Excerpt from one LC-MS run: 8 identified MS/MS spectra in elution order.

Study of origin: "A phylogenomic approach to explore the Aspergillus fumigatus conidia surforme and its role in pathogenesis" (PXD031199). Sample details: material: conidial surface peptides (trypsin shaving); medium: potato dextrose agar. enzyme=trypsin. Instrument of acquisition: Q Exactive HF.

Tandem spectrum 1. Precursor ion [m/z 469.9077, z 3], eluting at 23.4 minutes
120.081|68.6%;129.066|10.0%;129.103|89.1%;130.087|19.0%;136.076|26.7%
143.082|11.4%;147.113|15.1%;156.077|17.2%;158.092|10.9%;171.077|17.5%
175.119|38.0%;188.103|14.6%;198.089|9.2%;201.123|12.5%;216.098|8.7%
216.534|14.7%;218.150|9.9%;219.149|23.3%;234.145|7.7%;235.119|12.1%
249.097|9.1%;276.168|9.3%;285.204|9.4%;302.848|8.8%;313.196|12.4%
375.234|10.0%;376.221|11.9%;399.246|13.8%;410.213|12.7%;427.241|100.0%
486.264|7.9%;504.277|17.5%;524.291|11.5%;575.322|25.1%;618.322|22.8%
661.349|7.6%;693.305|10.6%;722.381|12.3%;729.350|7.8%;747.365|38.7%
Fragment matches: 175.119 -> y1, 276.168 -> y2, 375.234 -> y3, 504.277 -> y4, 618.322 -> y5, 747.365 -> y6, 313.196 -> b3, 427.241 -> b4, 524.291 -> b5, 661.349 -> b6, 158.092 -> y1-NH3, 486.264 -> y4-H2O, 729.350 -> y6-H2O, 410.213 -> b4-NH3, 285.204 -> a3, 399.246 -> a4
Rank 1: RGVNPHENEVTR
ID confidence: 0.99

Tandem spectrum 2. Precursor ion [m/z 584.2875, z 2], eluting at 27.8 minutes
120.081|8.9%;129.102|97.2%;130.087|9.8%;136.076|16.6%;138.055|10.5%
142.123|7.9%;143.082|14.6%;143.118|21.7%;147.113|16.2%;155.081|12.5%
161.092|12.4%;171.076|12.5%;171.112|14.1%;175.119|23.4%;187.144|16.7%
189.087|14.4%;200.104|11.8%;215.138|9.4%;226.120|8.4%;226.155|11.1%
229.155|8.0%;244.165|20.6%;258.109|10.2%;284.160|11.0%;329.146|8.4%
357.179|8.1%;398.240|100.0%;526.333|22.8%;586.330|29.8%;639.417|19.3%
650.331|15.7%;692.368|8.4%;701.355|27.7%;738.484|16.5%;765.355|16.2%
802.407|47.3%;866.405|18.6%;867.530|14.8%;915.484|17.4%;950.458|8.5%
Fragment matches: 175.119 -> y1, 650.331 -> y5, 765.355 -> y6, 866.405 -> y7, 189.087 -> b2, 586.330 -> y5-CH4SO, 701.355 -> y6-CH4SO, 802.407 -> y7-CH4SO, 915.484 -> y8-CH4SO, 171.076 -> b2-H2O, 284.160 -> b3-H2O, 161.092 -> a2
Rank 1: STLTDSM(ox)IQR
ID confidence: 0.99

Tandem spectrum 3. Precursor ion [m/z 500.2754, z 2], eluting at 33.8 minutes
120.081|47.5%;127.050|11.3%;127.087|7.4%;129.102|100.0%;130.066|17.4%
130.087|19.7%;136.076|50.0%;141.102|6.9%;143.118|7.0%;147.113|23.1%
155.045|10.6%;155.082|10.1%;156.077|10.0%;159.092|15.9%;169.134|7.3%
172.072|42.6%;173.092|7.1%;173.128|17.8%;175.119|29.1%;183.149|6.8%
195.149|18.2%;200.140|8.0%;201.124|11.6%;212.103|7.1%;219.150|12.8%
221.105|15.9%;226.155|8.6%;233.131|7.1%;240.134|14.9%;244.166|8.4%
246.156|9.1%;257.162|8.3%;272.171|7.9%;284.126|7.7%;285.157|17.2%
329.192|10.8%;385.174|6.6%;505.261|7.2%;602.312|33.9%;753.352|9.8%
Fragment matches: 147.113 -> y1, 505.261 -> y5, 602.312 -> y6, 172.072 -> b2, 285.157 -> b3, 129.102 -> y1-H2O, 130.087 -> y1-NH3, 200.140 -> y2-H2O, 201.124 -> y2-NH3, 155.045 -> b2-NH3, 257.162 -> a3, 284.126 -> int(PGE), 385.174 -> int(PGET)
Rank 1: GNLLPGETAK
ID confidence: 0.99

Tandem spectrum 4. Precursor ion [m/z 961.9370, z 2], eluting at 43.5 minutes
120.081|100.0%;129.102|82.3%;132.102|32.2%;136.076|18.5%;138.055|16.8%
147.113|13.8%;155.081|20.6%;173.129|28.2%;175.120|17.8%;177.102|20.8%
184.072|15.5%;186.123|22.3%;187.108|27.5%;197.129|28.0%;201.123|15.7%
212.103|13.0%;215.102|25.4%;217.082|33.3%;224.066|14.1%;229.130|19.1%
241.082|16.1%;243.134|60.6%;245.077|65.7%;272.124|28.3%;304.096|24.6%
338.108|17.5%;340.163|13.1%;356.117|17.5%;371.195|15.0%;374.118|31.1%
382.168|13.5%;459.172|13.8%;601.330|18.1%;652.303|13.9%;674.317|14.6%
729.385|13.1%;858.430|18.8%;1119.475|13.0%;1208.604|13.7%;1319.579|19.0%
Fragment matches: 132.102 -> y1, 201.123 -> b2, 601.330 -> b7, 729.385 -> b8, 858.430 -> b9, 1319.579 -> b14, 243.134 -> y2-H2O, 173.129 -> a2, 304.096 -> int(GMD), 374.118 -> int(DEE), 459.172 -> int(DVDE)
Rank 1: LSSGKGAQEGTGMDVDEEL
ID confidence: 0.90

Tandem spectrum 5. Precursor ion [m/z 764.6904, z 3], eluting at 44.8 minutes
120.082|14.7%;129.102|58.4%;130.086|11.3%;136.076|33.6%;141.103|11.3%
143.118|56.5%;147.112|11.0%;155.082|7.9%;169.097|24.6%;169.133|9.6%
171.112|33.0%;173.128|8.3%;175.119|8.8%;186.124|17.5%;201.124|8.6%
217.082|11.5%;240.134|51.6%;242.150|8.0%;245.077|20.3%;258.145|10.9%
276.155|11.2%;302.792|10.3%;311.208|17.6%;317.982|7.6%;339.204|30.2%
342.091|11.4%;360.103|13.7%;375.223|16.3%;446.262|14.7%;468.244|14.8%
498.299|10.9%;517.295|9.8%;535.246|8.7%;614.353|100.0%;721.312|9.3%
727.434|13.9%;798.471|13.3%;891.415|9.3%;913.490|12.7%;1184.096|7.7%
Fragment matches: 147.112 -> y1, 276.155 -> y2, 375.223 -> y3, 446.262 -> y4, 517.295 -> y5, 614.353 -> y6, 727.434 -> y7, 798.471 -> y8, 913.490 -> y9, 171.112 -> b2, 242.150 -> b3, 498.299 -> b6, 891.415 -> b9, 129.102 -> y1-H2O, 130.086 -> y1-NH3, 258.145 -> y2-H2O, 143.118 -> a2, 141.103 -> int(PA-CO), 169.097 -> int(PA), 186.124 -> int(GK), 217.082 -> int(DE-CO), 240.134 -> int(PAA), 245.077 -> int(DE), 339.204 -> int(PAAV), 342.091 -> int(DED-H2O), 360.103 -> int(DED), 468.244 -> int(PAAVE), 136.076 -> immonium Y
Rank 1: GLAGKADYDEDDEDAIPAAVEK
ID confidence: 0.99

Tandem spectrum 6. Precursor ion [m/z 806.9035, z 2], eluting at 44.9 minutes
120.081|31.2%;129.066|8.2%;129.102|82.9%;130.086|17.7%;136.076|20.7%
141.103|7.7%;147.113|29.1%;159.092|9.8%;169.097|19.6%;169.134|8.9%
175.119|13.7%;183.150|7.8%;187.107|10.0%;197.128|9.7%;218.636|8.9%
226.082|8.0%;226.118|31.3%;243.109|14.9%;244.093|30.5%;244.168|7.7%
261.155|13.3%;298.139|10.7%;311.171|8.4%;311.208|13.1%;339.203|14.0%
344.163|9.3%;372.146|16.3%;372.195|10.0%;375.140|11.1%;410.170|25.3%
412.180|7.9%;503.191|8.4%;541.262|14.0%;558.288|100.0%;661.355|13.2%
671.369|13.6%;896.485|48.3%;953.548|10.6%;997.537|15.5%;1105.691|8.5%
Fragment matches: 147.113 -> y1, 261.155 -> y2, 558.288 -> y5, 671.369 -> y6, 896.485 -> y9, 997.537 -> y10, 129.066 -> b2, 243.109 -> b3, 372.146 -> b4, 503.191 -> b5, 129.102 -> y1-H2O, 130.086 -> y1-NH3, 541.262 -> y5-NH3, 226.082 -> b3-NH3, 141.103 -> int(PA-CO), 169.097 -> int(PA), 226.118 -> int(PGA), 244.093 -> int(NE), 298.139 -> int(PAE), 339.203 -> int(PGAL), 412.180 -> int(PAEN)
Rank 1: GANEMLTPGALPAENK
ID confidence: 0.99

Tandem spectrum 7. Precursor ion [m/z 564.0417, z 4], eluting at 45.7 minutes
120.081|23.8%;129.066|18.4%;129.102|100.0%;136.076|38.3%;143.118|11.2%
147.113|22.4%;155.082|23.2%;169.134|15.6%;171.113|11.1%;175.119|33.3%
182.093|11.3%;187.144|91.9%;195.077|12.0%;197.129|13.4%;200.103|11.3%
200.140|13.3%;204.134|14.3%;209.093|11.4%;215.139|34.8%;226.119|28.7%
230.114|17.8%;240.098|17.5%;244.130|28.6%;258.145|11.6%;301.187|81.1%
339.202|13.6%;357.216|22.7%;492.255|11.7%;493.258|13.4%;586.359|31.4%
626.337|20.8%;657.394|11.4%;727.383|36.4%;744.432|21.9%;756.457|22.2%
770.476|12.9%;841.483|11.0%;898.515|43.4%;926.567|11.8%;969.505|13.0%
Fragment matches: 175.119 -> y1, 626.337 -> y5, 727.383 -> y6, 969.505 -> y8, 215.139 -> b2, 197.129 -> b2-H2O, 187.144 -> a2
Rank 1: TLEQENLAKEQEITSLNHR
ID confidence: 0.90

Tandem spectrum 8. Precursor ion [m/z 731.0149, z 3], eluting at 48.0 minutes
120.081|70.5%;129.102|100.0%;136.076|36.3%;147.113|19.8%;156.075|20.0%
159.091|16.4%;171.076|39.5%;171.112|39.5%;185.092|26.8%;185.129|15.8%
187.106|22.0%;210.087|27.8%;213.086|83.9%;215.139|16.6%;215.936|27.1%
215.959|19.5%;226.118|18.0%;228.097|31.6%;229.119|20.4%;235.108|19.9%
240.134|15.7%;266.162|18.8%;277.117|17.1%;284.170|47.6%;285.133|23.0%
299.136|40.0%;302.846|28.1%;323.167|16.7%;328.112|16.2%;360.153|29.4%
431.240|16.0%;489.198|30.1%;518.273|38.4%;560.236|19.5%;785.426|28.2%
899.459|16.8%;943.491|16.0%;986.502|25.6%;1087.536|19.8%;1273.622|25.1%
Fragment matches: 147.113 -> y1, 284.170 -> y2, 431.240 -> y3, 518.273 -> y4, 785.426 -> y7, 899.459 -> y8, 986.502 -> y9, 1087.536 -> y10, 1273.622 -> y12, 171.112 -> b2, 129.102 -> y1-H2O, 266.162 -> y2-H2O, 240.134 -> b3-H2O, 360.153 -> int(PDF), 489.198 -> int(PDFE), 560.236 -> int(PDFEA), 120.081 -> immonium F
Rank 1: LGSTAPDFEADTSNGPISFHK
ID confidence: 0.99